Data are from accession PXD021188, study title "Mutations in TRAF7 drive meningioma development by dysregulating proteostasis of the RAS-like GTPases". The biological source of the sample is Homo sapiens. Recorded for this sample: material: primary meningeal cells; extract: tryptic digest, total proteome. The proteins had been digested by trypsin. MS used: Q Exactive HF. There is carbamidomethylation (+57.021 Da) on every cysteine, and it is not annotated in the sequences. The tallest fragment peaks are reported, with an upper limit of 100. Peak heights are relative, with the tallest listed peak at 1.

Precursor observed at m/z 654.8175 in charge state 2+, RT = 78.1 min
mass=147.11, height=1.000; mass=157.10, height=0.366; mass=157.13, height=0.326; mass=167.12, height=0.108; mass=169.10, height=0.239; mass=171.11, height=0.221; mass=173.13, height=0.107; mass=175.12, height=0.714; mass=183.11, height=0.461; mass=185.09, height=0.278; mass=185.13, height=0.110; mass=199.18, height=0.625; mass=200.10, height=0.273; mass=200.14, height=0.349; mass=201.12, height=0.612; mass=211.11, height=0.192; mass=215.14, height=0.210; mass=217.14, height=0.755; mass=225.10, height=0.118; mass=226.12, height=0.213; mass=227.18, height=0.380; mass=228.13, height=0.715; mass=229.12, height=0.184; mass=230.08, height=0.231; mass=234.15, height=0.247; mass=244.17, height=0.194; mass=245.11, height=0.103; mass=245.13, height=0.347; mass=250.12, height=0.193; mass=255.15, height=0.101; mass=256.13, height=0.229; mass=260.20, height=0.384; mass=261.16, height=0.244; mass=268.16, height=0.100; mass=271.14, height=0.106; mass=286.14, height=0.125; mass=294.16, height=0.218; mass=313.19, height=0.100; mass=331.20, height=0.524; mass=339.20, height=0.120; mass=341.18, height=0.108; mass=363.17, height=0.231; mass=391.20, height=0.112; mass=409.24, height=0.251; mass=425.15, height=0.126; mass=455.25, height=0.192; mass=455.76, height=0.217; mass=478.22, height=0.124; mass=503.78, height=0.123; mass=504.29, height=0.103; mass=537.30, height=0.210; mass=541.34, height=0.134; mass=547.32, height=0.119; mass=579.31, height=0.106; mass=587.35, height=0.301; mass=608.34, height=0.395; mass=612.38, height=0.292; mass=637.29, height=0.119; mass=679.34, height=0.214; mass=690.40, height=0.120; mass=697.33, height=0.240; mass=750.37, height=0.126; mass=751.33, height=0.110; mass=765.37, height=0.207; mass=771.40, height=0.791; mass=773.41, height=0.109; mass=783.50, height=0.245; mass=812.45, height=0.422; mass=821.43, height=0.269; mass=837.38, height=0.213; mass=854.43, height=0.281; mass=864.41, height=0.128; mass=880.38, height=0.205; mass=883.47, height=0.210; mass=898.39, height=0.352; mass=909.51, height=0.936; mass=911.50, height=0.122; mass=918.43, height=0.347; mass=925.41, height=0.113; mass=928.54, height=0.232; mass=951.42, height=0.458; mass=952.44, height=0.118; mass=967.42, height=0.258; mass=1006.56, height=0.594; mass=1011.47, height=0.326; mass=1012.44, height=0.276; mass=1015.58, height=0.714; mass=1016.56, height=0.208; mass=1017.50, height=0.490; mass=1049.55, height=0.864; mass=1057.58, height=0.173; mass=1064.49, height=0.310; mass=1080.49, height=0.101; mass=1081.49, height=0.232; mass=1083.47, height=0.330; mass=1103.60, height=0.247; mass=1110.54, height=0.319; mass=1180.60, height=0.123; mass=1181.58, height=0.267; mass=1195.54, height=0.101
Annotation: y(1) at 147.11 | y(3) at 409.24 | y(4) at 537.30 | y(5) at 608.34 | y(6) at 771.40 | y(7) at 918.43 | y(8) at 1081.49 | y(9) at 1195.54 | b(2) at 228.13 | b(3) at 391.20 | y(8)-64 at 1017.50 | y(8)-17 at 1064.49 | b(2)-17 at 211.11 | b(5)-64 at 637.29 | a(2) at 200.14
Putative peptide: INYM[+15.9949]YAQYVK
Reliability: firm
Molecular formula: C61H89N13O17S; Calculated monoisotopic mass: 1307.6220 Da; Precursor mass error: -1.2 ppm; Protein: cGMP-specific 3',5'-cyclic phosphodiesterase (PDE5A, O76074); Protein positions: 407-416; Species: Homo sapiens; Order not shown by the fragments: Y8-V9